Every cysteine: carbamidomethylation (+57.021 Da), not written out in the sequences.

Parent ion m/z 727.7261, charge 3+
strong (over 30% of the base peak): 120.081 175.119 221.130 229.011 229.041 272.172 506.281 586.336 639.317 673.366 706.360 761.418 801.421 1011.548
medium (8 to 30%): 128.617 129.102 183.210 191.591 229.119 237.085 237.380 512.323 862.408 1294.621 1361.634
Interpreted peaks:
175.12  y1 +R
586.34  y5
673.37  y6 +S
801.42  y7 +Q
1011.55  y9 +PL
506.28  y9^2
512.32  b5
Leading candidate: KGLNVIGASDQSPLQSPSNLR [high]
Modified residues: none
Explained intensity: 36%
Cleavages seen: 6 of 20
Species: Homo sapiens

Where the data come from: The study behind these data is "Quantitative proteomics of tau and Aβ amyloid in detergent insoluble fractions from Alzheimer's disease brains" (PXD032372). The specimen is from Homo sapiens. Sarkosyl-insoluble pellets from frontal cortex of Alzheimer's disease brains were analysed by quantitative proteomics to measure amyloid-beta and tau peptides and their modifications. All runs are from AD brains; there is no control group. Sample conditions: material: frontal cortex; clinical group: Alzheimer's disease. Digestion protease: trypsin. Data were collected with HCD fragmentation on Orbitrap Eclipse.